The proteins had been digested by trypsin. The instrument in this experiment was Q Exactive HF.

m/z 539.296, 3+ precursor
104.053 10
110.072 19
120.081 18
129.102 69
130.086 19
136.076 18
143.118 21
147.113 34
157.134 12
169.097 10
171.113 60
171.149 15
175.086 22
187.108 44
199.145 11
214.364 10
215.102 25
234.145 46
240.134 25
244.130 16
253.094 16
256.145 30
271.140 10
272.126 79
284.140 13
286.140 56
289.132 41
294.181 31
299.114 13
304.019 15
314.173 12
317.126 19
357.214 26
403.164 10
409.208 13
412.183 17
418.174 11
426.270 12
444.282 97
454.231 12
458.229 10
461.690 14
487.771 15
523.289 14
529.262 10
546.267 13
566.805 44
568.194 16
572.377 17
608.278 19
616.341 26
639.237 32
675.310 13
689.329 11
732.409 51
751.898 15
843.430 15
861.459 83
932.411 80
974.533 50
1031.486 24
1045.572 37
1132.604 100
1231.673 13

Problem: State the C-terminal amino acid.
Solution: Lysine (K)

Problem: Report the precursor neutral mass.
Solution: Applying (m/z − 1.00728) × 3 yields 1614.866 Da.

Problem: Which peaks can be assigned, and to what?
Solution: 129.102 is y1-H2O | 130.086 is y1-NH3 | 143.118 is a2 | 147.113 is y1 | 169.097 is int(VS-H2O) | 171.113 is b2 | 171.149 is int(VV-CO) | 187.108 is int(VS) | 199.145 is int(VV) | 215.102 is int(DV) | 234.145 is y2 | 272.126 is int(GDV) | 286.140 is b3 | 289.132 is int(C[+57.0215]K) | 314.173 is int(DVV) | 357.214 is int(VVSA) | 403.164 is int(IEC[+57.0215]) | 418.174 is int(EC[+57.0215]K) | 426.270 is y4-H2O | 444.282 is y4 | 487.771 is y8++ | 523.289 is y9++ | 566.805 is y10++ | 572.377 is y5 | 616.341 is y11++ | 732.409 is y6 | 751.898 is y14++ | 974.533 is y8 | 1045.572 is y9 | 1132.604 is y10 | 1231.673 is y11

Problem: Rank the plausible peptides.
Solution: IGDVVSAIEC[+57.0215]KPISK
Certainty: 0.99

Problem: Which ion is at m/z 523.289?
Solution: m/z 523.289 is due to y9++, that is, the last 9 residues (AIECKPISK), charge 2+.

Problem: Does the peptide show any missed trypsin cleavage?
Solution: None were missed.

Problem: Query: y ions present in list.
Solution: y1, y2, y4, y5, y6, y8, y9, y10, y11 and y14.

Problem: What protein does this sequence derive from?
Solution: Small ribosomal subunit protein uS17 (rpsQ, A0AAI8QGD4), residues 58 to 72.